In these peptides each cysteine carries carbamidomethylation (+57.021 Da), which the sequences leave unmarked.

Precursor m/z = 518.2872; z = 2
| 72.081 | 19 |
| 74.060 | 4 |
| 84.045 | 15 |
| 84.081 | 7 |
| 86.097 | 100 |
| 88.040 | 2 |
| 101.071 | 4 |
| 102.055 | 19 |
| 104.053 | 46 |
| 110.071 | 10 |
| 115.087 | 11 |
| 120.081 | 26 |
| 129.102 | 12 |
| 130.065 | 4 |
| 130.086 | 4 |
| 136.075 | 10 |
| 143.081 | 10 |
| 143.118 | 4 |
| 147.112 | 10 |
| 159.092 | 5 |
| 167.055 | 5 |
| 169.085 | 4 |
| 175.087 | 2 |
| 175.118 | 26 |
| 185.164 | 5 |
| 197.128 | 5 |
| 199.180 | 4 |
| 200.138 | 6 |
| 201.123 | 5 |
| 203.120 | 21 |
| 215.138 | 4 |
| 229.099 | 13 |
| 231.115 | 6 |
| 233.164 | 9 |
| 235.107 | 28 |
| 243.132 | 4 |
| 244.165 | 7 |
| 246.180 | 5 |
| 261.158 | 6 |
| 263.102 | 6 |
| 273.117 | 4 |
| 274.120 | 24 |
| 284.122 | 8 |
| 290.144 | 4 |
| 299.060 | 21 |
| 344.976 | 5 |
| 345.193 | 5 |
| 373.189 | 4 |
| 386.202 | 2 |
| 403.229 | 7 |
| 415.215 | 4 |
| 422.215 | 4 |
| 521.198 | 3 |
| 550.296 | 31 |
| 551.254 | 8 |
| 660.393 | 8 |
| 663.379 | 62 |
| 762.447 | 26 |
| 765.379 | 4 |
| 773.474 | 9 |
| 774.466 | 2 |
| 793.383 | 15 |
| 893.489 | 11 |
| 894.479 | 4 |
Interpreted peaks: y1 (175.118), y2 (290.144), y3 (403.229), y4 (550.296), y5 (663.379), y6 (762.447), y7 (893.489), b2 (143.081), b3 (274.120), b4 (373.189), y2-NH3 (273.117), y3-NH3 (386.202), a2 (115.087), a4 (345.193), internal-MV-CO (203.120), internal-MV (231.115), internal-LF-CO (233.164), internal-LF (261.158), V immonium (72.081), L/I immonium (86.097), D immonium (88.040), M immonium (104.053), F immonium (120.081)
Matches:
#1 AAMVLFLDR [0.99]
Calculated mass: 1034.5583 Da
Matched intensity: 61%
Cleavages seen: 7 of 8
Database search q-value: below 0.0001
Protein match: Ryanodine receptor 2 (Ryr2, E9Q401)
Species: Mus musculus
Order taken from the database: none

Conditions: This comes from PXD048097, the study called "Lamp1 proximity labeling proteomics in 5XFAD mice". In terms of species, the sample is from Mus musculus. Experimental condition: treatment: proximity labeling with Lamp1 bait. The protease here was trypsin. Instrument = Q Exactive; fragmentation = HCD.